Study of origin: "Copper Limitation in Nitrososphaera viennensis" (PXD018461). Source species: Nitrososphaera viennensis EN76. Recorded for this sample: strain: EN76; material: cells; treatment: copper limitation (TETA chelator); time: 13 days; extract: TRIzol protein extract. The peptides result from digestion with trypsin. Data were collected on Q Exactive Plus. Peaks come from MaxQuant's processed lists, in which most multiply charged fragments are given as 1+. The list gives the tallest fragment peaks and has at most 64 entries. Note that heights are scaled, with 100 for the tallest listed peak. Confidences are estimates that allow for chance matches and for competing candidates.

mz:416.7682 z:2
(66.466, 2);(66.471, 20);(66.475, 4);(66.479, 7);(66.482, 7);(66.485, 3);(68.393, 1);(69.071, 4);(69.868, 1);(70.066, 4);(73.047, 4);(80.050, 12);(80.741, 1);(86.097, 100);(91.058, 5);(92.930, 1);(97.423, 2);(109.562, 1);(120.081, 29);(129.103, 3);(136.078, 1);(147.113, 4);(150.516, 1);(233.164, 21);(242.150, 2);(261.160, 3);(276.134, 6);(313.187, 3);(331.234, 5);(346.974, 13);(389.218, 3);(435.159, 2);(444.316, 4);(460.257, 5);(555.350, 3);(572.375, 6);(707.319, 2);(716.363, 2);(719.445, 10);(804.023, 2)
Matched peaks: 147.113 is y1; 331.234 is y3; 444.316 is y4; 572.375 is y5; 719.445 is y6; 261.160 is b2; 389.218 is b3; 129.103 is y1-H2O; 555.350 is y5-NH3; 233.164 is a2; 242.150 is int(QL); 276.134 is int(FQ); 313.187 is int(QLA); 460.257 is int(FQLA); 86.097 is imm. L/I; 120.081 is imm. F
Peptide call: IFQLALK, probability 99%
Molecular formula: C41H69N9O9
Calculated mass: 831.5218 Da
Error: +0.0 ppm
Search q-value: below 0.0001
From protein: Phosphatase of the haloacid dehalogenase (HAD)-like hydrolase family (NVIE_012520, A0A060HJP6)
Taxon: Nitrososphaera viennensis
Neutral mass: 831.522 Da
Stretches of unproven order: A5-L6